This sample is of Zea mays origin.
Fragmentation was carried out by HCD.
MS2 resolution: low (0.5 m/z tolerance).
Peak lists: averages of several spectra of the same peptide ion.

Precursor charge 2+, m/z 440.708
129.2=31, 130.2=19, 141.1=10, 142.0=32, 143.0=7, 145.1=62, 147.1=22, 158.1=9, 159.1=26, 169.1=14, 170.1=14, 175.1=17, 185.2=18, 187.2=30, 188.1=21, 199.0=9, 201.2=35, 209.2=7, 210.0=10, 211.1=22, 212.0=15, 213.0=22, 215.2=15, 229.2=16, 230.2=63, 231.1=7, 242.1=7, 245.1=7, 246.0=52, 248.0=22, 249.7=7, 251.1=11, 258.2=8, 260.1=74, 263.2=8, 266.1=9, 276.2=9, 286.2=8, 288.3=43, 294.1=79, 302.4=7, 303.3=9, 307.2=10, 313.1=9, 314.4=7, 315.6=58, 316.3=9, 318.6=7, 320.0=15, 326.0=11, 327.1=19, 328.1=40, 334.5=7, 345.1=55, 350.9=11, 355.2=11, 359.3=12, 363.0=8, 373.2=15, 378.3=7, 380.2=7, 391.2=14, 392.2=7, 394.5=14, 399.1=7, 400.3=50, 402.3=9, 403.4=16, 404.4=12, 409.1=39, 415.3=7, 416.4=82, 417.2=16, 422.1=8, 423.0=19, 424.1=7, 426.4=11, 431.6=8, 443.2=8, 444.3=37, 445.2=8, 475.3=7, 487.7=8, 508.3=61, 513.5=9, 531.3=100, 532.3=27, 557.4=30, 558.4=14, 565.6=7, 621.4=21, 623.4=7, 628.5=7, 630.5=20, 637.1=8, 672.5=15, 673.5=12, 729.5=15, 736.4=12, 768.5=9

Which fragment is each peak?
147.1 → y1 +K
294.1 → y2 +M(+15.99)
409.1 → y3 +D
508.3 → y4 +V
621.4 → y5 +I
736.4 → y6 +D
145.1 → b2 +SG
260.1 → b3 +D
373.2 → b4 +I
129.2 → y1-H2O
391.2 → y3-H2O
242.1 → b3-H2O
355.2 → b4-H2O

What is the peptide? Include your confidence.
{"SGDIVDM(+15.99)K": "almost certain, 99%"}

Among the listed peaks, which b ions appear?
b2, b3 and b4.

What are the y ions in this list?
y1, y2, y3, y4, y5 and y6.